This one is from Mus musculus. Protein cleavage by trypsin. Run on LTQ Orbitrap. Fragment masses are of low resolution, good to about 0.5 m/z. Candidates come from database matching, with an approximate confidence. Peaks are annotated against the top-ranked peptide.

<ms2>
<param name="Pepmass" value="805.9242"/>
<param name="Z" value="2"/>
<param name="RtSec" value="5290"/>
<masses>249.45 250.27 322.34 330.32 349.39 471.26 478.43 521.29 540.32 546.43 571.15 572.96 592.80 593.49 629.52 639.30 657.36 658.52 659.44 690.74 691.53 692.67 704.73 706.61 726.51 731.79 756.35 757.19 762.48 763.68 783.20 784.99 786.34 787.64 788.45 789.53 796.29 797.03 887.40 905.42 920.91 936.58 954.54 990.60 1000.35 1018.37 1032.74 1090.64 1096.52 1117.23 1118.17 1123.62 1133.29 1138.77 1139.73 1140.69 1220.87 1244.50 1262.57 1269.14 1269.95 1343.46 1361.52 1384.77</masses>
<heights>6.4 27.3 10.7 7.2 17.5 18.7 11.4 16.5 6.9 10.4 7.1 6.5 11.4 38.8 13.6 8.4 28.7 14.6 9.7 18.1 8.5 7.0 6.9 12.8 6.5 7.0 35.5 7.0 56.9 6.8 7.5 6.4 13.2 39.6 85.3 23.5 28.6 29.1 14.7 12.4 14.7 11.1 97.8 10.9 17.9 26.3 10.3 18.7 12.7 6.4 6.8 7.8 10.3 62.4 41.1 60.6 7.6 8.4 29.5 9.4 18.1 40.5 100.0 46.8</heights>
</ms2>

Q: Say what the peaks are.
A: y2+ +PK[Label:13C(6)] at 250.27; y3+ +V at 349.39; y4+ +E at 478.43; y5+ +D at 593.49; y6+ +L at 706.61; y8+ +FT at 954.54; y9+ +W at 1140.69; y9++ at 571.15; y10+ +E at 1269.95; y11+ +D at 1384.77; b4+ at 471.26; b5+ +W at 657.36; b7+ +FT at 905.42; b8+ +L at 1018.37; b10+ +DE at 1262.57; b11+ +V at 1361.52; y8-H2O+ at 936.58; y9-NH3+ at 1123.62; b5-H2O+ at 639.30; b6-H2O+ at 786.34; b7-H2O+ at 887.40; b10-H2O+ at 1244.50; a5+ at 629.52; a8+ at 990.60; prec-H2O++ at 797.03; b5+ isotope at 658.52

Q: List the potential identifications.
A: LLDEWFTLDEVPK[Label:13C(6)]
Reliability: very high